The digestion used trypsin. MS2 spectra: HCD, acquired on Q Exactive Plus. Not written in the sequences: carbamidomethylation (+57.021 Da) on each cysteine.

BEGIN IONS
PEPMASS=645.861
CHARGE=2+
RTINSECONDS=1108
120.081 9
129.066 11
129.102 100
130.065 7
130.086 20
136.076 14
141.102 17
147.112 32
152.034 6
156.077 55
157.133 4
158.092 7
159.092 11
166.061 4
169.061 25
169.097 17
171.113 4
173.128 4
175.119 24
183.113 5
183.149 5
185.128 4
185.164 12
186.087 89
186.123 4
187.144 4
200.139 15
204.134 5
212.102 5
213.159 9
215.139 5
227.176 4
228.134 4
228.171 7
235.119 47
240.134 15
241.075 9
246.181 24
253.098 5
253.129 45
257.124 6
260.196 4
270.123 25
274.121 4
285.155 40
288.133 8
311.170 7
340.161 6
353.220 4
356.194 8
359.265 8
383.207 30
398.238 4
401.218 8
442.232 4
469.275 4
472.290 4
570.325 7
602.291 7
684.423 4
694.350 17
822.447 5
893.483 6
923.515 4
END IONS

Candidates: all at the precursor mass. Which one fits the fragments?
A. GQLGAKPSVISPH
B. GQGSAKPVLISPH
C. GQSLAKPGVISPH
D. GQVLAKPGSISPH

D, peptide GQVLAKPGSISPH. The b and y ions that match come to 5 for A, 4 for B, 4 for C and 10 for D.

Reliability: confident, 99%
Interpreted peaks: b2 (186.087), y1 (156.077), y2-H2O (235.119), y2 (253.129), b3 (285.155), b2-NH3 (169.061), y7 (694.350), a2 (158.092), y9 (893.483), y3 (340.161), y8 (822.447), internal PGSIS (442.232), b4 (398.238), b5 (469.275)